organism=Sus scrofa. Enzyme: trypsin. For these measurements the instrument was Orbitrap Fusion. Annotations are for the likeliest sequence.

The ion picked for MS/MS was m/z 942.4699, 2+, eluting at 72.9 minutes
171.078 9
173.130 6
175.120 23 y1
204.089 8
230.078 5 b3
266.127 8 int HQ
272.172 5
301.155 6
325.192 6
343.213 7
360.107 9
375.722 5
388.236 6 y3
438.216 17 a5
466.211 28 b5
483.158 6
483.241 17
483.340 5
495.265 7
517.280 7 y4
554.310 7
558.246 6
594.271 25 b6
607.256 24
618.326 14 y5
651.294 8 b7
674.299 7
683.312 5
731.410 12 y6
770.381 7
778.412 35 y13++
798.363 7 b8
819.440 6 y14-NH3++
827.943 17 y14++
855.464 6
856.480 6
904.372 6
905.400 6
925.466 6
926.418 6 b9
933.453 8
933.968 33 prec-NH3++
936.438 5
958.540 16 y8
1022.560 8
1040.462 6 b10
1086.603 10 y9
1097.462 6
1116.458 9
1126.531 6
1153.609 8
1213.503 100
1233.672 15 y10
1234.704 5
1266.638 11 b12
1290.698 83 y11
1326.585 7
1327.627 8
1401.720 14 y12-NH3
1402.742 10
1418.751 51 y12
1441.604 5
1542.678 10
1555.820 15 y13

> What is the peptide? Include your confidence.
GGDVHQGFQNLLTEVNR
Conf.: 0.99
Other candidates: none

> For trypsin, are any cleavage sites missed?
No, none.

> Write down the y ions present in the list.
y1, y3, y4, y5, y6, y8, y9, y10, y11, y12, y13 and y14.